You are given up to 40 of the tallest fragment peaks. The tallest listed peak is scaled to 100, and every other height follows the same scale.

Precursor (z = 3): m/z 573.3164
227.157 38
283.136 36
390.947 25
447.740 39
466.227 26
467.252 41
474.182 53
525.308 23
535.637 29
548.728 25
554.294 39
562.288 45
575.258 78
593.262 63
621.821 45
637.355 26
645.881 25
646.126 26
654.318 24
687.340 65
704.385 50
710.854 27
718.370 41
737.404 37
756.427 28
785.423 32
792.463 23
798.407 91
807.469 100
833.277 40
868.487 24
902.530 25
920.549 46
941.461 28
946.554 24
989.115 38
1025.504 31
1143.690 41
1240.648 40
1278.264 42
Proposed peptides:
* SRDDVPKLVTEFLAK (low)
Observed mass: 1716.927 Da
Annotated peaks:
227.157 38 unknown
283.136 36 unknown
390.947 25 unknown
447.740 39 b8-NH3++
466.227 26 unknown
467.252 41 unknown
474.182 53 unknown
525.308 23 unknown
535.637 29 unknown
548.728 25 unknown
554.294 39 unknown
562.288 45 unknown
575.258 78 unknown
593.262 63 unknown
621.821 45 unknown
637.355 26 unknown
645.881 25 unknown
646.126 26 unknown
654.318 24 unknown
687.340 65 unknown
704.385 50 unknown
710.854 27 unknown
718.370 41 unknown
737.404 37 unknown
756.427 28 unknown
785.423 32 unknown
792.463 23 unknown
798.407 91 b7
807.469 100 y7
833.277 40 unknown
868.487 24 unknown
902.530 25 y8-H2O
920.549 46 y8
941.461 28 unknown
946.554 24 unknown
989.115 38 unknown
1025.504 31 unknown
1143.690 41 unknown
1240.648 40 b11
1278.264 42 unknown

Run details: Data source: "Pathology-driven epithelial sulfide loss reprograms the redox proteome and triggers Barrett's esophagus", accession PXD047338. Source species: Homo sapiens. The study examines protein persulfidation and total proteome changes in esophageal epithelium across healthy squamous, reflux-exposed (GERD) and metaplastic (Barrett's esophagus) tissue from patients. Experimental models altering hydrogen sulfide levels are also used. The sample: material: esophageal biopsy. Protease for the digest: trypsin. The mass spectrometer was timsTOF Pro 2.